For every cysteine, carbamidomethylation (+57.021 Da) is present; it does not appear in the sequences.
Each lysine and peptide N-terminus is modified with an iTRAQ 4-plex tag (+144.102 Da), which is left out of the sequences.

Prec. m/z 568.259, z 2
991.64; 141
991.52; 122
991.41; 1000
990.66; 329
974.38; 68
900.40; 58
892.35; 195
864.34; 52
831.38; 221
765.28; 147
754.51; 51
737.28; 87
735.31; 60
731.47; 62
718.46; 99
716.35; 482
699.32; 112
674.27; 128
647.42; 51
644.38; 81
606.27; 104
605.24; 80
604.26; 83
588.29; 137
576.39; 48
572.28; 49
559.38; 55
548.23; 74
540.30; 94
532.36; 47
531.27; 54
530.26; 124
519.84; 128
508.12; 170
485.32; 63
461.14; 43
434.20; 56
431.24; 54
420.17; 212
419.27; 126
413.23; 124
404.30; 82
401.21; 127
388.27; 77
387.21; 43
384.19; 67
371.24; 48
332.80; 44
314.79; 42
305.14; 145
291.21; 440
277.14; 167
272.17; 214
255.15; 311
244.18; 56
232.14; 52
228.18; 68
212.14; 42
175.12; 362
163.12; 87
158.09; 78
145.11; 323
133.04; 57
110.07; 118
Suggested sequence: VCSDEPER
Match confidence: 0.90
Mods: only the fixed ones
Calculated mass: 1134.5097 Da
Explained intensity: 18%
Backbone bonds with an ion: 4 of 7
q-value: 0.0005
Protein's organism: Mus musculus
Precursor neutral mass: 1134.503 Da
Order not fixed by the main ion series: C2-D4, P6-E7
Assigned peaks:
175.12	y1
401.21	y3
530.26	y4
892.35	y7
244.18	b1
606.27	b4
735.31	b5
158.09	y1-NH3
384.19	y3-NH3
133.04	C(cam) immonium
145.11	intact tag

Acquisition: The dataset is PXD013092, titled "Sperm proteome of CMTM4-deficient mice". The sample derives from Mus musculus. Recorded for this sample: material: sperm; itraq mix: Cmtm4 knockout and wild type. Digestion of the proteins employed trypsin. MS instrument: Q Exactive.